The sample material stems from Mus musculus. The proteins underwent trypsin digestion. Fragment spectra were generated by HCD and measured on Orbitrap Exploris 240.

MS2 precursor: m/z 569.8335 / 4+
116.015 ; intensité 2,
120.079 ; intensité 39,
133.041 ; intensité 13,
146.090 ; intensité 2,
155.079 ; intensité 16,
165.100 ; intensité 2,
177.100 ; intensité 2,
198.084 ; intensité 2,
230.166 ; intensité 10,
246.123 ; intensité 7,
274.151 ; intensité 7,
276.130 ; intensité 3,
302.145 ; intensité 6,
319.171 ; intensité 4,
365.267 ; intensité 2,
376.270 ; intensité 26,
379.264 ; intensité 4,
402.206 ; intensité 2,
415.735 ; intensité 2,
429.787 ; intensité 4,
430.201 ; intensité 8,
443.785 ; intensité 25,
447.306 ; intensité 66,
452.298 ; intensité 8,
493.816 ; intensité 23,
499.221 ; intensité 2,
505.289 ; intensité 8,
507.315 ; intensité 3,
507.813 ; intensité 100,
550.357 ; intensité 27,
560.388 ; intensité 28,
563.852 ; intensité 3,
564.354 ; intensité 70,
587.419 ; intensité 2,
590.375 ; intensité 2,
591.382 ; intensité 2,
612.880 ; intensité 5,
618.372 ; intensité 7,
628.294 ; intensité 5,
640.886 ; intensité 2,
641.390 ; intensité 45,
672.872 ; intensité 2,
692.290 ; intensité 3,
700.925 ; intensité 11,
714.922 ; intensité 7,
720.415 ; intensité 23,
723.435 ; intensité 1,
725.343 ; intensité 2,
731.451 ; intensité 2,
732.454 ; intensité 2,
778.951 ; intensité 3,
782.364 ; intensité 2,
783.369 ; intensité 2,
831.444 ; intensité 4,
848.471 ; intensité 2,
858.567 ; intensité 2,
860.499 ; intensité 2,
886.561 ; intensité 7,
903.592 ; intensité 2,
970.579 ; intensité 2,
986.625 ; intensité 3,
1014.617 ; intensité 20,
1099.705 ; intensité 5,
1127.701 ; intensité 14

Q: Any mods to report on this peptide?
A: Yes, namely a TMT 6/10/11-plex tag on the N-terminus, a TMT 6/10/11-plex tag on K1, carbamidomethylation on C11 and a TMT 6/10/11-plex tag on K14.

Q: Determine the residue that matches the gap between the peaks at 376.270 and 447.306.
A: The separation is 71.036, consistent with alanine (A) at residue mass 71.037.

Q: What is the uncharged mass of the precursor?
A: The m/z less the proton mass (1.00728), all multiplied by 4, is 2275.305 Da.

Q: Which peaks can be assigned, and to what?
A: y1 = 376.270 | y2 = 447.306 | y3 = 560.388 | y4 = 720.415 | y5 = 848.471 | b1 = 587.419 | b3^2 = 379.264 | b4 = 886.561 | b4^2 = 443.785 | b5 = 1014.617 | b5^2 = 507.813 | b6 = 1127.701 | b6^2 = 564.354 | b7^2 = 612.880 | b8^2 = 641.390 | b9^2 = 714.922 | b10^2 = 778.951 | y5-NH3 = 831.444 | a4 = 858.567 | a5 = 986.625 | a6 = 1099.705 | internal PG = 155.079 | internal FQ = 276.130 | internal PGF = 302.145 | internal PGFQ = 430.201 | imm(F) = 120.079 | imm(C(cam)) = 133.041 | tag ion = 230.166

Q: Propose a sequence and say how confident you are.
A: [+229.1629]-K[+229.1629]GLEQIPGFQC[+57.0215]LAK[+229.1629]
ID confidence: 0.99
Probable second peptide in the scan: [+229.1629]-FQILEGPPESM[+15.9949]GR/3 at m/z 569.29, with b2 = 505.289 | b3 = 618.372 | y6 = 692.290 | b4 = 731.451 | b5 = 860.499